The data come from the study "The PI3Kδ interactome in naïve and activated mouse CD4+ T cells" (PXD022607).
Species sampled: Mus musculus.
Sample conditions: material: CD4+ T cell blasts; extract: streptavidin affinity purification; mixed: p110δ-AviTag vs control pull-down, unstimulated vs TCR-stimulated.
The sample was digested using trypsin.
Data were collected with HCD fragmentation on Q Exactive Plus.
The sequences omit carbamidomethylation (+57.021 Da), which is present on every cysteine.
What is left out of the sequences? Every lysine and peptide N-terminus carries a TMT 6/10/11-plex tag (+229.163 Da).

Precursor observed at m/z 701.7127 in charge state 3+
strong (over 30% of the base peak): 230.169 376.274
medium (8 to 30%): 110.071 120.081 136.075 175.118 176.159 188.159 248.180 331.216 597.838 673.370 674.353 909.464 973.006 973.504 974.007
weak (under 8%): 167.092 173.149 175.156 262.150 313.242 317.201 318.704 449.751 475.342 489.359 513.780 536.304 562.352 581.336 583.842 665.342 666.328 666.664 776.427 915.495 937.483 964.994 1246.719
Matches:
#1 TFTEEKPFECK (high)
PTMs: only the fixed ones; Formula: C87[13C]12H154N17[15N]3O27S; Calculated mass: 2102.1327 Da; Intensity explained: 42%; Cleavages seen: 5 of 10; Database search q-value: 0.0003; Source protein: MKIAA3006 protein (Zfp871, Q80T67); Location: 188-198; Taxon: Mus musculus
Annotated peaks: 120.081: F immonium | 230.169: intact tag | 331.216: b1 | 376.274: y1 | 536.304: y2 | 597.838: b6^2+ | 665.342: y3 | 909.464: y5